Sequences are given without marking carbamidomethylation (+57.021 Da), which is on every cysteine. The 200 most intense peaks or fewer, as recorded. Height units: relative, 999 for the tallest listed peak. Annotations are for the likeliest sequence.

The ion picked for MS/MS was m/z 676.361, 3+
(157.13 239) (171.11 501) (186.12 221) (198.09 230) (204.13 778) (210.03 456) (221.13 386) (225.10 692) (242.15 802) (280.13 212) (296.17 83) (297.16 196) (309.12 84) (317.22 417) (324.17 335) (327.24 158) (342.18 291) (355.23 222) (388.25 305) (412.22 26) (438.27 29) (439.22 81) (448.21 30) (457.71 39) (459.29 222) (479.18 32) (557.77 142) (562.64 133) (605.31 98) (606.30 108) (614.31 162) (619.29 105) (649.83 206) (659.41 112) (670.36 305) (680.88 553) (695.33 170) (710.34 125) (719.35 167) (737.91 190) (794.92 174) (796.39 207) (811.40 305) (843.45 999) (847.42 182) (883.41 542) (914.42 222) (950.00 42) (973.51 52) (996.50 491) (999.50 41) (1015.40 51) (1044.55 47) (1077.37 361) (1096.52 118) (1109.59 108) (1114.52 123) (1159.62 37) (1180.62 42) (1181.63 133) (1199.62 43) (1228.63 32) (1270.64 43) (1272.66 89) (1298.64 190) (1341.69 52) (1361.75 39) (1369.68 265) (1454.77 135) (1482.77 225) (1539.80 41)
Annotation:
186.12 → y2-H2O+
204.13 → y2+
225.10 → b2-H2O+
317.22 → y3+
324.17 → b3-H2O+
342.18 → b3+
388.25 → y4+
459.29 → y5+
562.64 → y16+++
619.29 → b11-H2O++
659.41 → y7+
670.36 → precursor-H2O+++
680.88 → y13++
719.35 → b13-H2O++
737.91 → y14++
794.92 → y15++
811.40 → b15-H2O++
843.45 → y16++
847.42 → b16-NH3++
950.00 → y18++
Proposed peptide: QNVPNNPGRYDLSLAALGK, 0.99
Modifications: none; Molecular formula: C88H143N27O28; Explained intensity: 43%; Protein match: Leucine-rich repeat-containing protein DDB_G0290503 isoform X1 (LOC106569441, A0ABM3CUI0); Position in protein: 2168-2186; Precursor neutral mass: 2026.061 Da
Likely co-fragmented peptide: AVAILSTSFDQAK [z=2] - b2+ 171.11, b3+ 242.15, b4+ 355.23, y6+ 695.33, y8+ 883.41, y9+ 996.50, y10+ 1109.59, y11+ 1180.62

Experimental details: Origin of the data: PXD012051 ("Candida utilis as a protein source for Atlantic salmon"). This sample is of Salmo salar origin. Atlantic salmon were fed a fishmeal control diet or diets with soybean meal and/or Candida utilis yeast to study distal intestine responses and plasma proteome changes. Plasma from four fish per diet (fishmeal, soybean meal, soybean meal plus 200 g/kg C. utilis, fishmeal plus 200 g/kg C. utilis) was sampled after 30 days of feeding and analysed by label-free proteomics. The sample: material: blood plasma. Cleaved with trypsin. Instrument | Q Exactive.